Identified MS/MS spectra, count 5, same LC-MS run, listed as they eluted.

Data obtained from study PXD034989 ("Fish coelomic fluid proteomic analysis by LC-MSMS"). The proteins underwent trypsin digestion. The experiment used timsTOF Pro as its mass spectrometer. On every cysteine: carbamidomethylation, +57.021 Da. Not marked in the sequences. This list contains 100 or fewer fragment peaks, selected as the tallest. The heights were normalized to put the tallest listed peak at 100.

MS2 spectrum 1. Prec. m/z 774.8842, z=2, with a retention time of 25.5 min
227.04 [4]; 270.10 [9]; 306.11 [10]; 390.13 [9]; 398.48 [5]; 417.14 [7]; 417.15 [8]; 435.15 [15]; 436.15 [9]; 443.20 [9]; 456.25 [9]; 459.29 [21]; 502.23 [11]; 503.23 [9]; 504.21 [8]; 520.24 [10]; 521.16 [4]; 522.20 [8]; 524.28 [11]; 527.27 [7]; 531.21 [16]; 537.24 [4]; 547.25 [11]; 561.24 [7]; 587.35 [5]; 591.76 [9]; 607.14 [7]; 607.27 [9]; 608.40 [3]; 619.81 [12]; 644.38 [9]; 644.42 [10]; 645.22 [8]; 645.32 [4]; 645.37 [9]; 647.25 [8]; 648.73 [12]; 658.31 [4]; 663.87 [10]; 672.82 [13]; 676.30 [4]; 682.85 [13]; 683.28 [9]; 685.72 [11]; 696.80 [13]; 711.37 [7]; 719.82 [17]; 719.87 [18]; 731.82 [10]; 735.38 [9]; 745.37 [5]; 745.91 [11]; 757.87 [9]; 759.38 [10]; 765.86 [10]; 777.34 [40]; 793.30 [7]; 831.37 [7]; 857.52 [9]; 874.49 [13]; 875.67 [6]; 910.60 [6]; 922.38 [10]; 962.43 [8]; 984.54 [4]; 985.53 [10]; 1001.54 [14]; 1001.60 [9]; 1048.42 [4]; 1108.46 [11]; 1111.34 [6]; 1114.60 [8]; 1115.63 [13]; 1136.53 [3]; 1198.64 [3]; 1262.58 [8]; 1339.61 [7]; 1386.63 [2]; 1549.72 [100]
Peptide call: ADM(+15.99)TLQTQGQAQLK
How sure: high
Could also be: -
Mods: oxidation on M3
Calculated monoisotopic mass: 1547.7614 Da
Precursor error: -4.8 ppm
Peak labels:
* 306.11 = a3
* 417.14 = b4-H2O
* 435.15 = b4
* 459.29 = y4
* 587.35 = y5
* 644.38 = y6
* 676.30 = b6
* 777.34 = b7
* 962.43 = b9
* 1001.54 = y9
* 1114.60 = y10
* 1198.64 = y11-NH3

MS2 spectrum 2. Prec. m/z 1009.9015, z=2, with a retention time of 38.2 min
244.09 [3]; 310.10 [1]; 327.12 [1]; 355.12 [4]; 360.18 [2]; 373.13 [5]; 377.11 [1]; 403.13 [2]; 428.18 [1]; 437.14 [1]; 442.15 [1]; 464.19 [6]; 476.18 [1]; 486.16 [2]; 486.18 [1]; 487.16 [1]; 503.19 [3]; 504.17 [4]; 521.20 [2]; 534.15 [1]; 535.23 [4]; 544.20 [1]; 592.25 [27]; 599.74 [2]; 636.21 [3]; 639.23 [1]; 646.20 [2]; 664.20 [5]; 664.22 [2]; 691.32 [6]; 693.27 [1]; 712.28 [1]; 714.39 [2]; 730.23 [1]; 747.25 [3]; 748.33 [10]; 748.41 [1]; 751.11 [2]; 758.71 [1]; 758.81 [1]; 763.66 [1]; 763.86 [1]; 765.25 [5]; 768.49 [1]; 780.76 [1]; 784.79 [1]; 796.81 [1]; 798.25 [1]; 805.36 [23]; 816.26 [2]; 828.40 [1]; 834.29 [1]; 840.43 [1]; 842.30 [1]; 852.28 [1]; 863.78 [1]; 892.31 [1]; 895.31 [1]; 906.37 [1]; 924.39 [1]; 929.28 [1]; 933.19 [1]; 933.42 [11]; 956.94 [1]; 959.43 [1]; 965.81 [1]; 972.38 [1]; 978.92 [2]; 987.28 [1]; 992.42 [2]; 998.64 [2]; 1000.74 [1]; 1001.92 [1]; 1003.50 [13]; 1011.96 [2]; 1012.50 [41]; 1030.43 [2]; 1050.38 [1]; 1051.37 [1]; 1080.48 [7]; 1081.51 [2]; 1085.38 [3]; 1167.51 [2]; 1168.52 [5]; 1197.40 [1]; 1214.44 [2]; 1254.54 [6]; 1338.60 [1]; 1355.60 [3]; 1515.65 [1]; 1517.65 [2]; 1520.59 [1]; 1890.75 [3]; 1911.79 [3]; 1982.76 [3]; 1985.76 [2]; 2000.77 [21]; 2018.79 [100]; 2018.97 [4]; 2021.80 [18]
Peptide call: ENEMCTSSFQGGVGACER
How sure: high
Could also be: -
Mods: only the fixed ones
Calculated monoisotopic mass: 2017.7928 Da
Precursor error: -2.2 ppm
Peak labels:
* 355.12 = b3-H2O
* 373.13 = b3
* 464.19 = y3
* 486.16 = b4-H2O
* 504.17 = b4
* 535.23 = y4
* 592.25 = y5
* 636.21 = a5
* 646.20 = b5-H2O
* 664.20 = b5
* 691.32 = y6
* 747.25 = b6-H2O
* 748.33 = y7
* 765.25 = b6
* 805.36 = y8
* 852.28 = b7
* 933.42 = y9
* 1080.48 = y10
* 1167.51 = y11
* 1197.40 = b10-NH3
* 1214.44 = b10
* 1254.54 = y12
* 1355.60 = y13
* 1515.65 = y14
* 2018.79 = precursor

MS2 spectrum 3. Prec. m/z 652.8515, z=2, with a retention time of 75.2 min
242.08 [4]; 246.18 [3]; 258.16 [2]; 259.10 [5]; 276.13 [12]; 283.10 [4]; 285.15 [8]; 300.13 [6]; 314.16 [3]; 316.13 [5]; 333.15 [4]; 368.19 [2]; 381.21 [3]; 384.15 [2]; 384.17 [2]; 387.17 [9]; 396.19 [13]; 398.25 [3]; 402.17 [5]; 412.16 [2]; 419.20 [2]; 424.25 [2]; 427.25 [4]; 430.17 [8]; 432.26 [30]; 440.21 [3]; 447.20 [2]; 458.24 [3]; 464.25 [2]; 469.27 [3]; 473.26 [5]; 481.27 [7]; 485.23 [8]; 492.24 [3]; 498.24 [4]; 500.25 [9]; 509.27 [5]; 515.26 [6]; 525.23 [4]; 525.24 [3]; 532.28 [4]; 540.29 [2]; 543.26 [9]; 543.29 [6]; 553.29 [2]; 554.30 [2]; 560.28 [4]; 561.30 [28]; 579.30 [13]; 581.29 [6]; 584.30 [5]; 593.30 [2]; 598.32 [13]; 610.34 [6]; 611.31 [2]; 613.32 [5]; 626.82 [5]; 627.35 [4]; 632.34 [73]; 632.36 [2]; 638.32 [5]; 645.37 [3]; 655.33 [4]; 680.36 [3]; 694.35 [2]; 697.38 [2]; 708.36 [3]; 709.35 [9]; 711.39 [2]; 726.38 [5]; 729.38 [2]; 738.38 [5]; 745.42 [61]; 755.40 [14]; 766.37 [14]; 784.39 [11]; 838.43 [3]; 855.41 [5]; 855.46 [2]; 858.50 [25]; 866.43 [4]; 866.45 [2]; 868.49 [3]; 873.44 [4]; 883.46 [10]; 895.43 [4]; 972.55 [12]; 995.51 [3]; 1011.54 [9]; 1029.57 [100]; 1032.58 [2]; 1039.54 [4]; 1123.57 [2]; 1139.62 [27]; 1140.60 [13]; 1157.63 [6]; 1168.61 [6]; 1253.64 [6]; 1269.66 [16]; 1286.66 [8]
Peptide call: FQGNLIAEWVK
How sure: high
Could also be: -
Mods: none
Calculated monoisotopic mass: 1303.6925 Da
Precursor error: -3.1 ppm
Peak labels:
* 246.18 = y2
* 259.10 = b2-NH3
* 276.13 = b2
* 285.15 = int GNL
* 300.13 = int QGN
* 316.13 = b3-NH3
* 333.15 = b3
* 387.17 = int AEW
* 419.20 = a4
* 427.25 = int LIAE
* 430.17 = b4-NH3
* 432.26 = y3
* 447.20 = b4
* 500.25 = int IAEW
* 532.28 = a5
* 543.26 = b5-NH3
* 543.29 = y4-H2O
* 560.28 = b5
* 561.30 = y4
* 632.34 = y5
* 745.42 = y6
* 858.50 = y7
* 873.44 = b8
* 972.55 = y8
* 1029.57 = y9
* 1139.62 = y10-H2O
* 1140.60 = y10-NH3
* 1157.63 = y10

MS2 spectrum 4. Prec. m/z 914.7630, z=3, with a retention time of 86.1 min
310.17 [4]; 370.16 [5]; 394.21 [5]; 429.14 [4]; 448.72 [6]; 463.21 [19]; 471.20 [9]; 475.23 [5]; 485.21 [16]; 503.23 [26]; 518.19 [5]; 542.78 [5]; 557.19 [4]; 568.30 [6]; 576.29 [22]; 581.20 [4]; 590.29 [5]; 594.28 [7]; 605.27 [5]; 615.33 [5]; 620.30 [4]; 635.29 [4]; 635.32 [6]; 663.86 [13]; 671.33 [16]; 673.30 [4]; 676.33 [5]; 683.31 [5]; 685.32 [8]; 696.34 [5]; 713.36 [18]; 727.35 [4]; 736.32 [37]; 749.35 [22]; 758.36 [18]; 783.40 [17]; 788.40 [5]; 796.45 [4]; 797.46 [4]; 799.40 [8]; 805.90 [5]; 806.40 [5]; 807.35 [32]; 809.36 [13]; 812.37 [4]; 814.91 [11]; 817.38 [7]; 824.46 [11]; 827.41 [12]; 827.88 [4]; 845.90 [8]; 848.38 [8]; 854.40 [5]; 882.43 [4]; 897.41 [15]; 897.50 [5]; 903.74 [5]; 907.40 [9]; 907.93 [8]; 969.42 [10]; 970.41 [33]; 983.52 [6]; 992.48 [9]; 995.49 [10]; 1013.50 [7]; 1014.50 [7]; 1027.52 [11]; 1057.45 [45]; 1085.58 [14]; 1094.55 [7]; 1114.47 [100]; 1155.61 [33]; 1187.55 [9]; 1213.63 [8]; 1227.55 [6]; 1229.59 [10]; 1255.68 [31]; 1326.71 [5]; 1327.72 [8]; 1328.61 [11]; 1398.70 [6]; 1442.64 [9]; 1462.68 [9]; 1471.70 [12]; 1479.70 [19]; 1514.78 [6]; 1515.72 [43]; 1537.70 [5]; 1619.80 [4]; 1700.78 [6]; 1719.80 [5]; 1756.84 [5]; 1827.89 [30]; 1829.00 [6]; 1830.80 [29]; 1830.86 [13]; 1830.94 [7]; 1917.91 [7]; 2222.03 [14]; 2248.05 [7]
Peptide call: QTLCPLNSLCINTLGSYACLCQR
How sure: high
Could also be: -
Mods: only the fixed ones
Calculated monoisotopic mass: 2741.2757 Da
Precursor error: -3.1 ppm
Peak labels:
* 463.21 = y3
* 475.23 = a4
* 503.23 = b4
* 576.29 = y4
* 605.27 = y10-H2O²⁺
* 696.34 = b6-NH3
* 713.36 = b6
* 736.32 = y5
* 807.35 = y6
* 827.41 = b7
* 897.41 = b8-NH3
* 970.41 = y7
* 1027.52 = b9
* 1057.45 = y8
* 1114.47 = y9
* 1187.55 = b10
* 1227.55 = y10
* 1328.61 = y11
* 1442.64 = y12
* 1515.72 = b13
* 1537.70 = y13-H2O
* 1917.91 = b17-H2O
* 2222.03 = y19-H2O

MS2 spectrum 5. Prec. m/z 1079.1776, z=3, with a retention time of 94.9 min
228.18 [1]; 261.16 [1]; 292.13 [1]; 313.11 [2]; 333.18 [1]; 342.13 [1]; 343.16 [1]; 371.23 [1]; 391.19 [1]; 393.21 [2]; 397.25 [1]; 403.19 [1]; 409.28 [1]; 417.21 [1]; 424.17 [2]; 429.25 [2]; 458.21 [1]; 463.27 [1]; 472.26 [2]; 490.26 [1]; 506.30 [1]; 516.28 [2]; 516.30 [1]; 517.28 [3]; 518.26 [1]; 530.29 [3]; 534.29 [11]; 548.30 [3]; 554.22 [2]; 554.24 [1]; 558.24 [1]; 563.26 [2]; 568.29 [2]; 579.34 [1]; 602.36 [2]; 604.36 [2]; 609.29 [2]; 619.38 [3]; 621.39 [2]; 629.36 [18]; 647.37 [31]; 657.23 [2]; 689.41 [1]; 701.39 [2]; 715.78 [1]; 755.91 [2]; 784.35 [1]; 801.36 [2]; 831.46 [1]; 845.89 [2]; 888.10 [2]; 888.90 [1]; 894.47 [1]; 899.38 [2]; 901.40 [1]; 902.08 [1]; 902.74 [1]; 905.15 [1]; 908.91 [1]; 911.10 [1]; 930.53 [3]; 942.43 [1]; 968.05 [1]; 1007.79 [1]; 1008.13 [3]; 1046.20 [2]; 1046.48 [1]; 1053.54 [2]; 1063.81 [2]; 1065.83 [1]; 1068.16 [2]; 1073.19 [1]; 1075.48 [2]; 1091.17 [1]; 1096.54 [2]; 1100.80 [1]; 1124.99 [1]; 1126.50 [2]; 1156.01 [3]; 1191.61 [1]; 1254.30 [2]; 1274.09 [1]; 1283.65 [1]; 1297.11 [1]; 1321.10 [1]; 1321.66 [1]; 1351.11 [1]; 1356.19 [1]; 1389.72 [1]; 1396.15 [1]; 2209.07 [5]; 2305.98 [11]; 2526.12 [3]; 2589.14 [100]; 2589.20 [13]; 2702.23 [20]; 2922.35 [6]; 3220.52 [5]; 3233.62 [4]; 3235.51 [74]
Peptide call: ITVGYIPSVGMAYYAEFALVETHCPM(+15.99)GSR
How sure: fairly high
Could also be: -
Mods: oxidation on M26
Calculated monoisotopic mass: 3234.5188 Da
Precursor error: -2.4 ppm
Peak labels:
* 371.23 = b4
* 506.30 = a5
* 516.28 = b5-H2O
* 534.29 = b5
* 563.26 = y5
* 619.38 = a6
* 629.36 = b6-H2O
* 647.37 = b6
* 831.46 = b8
* 930.53 = b9
* 942.43 = y16²⁺
* 1007.79 = y27³⁺
* 1008.13 = y27³⁺ iso1
* 1073.19 = precursor-H2O³⁺
* 1124.99 = y19²⁺
* 2305.98 = y20
* 2589.14 = y23
* 2702.23 = y24
* 2922.35 = y26
* 3235.51 = precursor